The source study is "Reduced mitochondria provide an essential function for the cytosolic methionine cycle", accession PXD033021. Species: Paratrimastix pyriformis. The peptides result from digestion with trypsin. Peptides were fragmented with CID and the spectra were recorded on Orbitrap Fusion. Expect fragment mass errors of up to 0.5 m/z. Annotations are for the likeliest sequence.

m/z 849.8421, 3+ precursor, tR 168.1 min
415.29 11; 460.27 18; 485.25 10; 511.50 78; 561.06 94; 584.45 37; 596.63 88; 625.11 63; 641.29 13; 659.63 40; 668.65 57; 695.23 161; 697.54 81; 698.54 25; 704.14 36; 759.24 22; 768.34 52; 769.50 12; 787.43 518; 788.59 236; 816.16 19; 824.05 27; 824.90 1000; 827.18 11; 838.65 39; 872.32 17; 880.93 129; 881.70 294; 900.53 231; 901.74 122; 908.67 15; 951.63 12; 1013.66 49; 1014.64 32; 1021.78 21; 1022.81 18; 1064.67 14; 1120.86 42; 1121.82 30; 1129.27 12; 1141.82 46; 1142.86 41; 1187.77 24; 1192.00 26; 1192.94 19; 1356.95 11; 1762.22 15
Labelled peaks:
y(7): 787.43
y(8) +I: 900.53
y(9) +L: 1013.66
y(10) +Q: 1141.82
b(4): 584.45
b(5) +L: 697.54
b(7) +PN: 908.67
b(8) +L: 1021.78
b(8)++: 511.50
b(9) +V: 1120.86
b(9)++: 561.06
b(10) +A: 1192.00
b(10)++: 596.63
b(11)++ +G: 625.11
b(12)++ +S: 668.65
b(13)++ +A: 704.14
b(14)++ +Q: 768.34
b(15)++ +L: 824.90
b(16)++ +I: 880.93
b(12)-H2O++: 659.63
b(13)-H2O++: 695.23
b(14)-H2O++: 759.24
b(5) iso1: 698.54
y(7) iso1: 788.59
y(9) iso1: 1014.64
b(9) iso1: 1121.82
y(10) iso1: 1142.86
b(10) iso1: 1192.94
Potential peptides: {"(tmt)-LAAVLPNLVAGSAQLIPTESVVR": "secure, 99%"}
Mods: a TMT 6/10/11-plex tag on the N-terminus | Precursor error: +1.8 ppm | Backbone bonds with an ion: 12 of 22 | Cleavage: one end was not made by the enzyme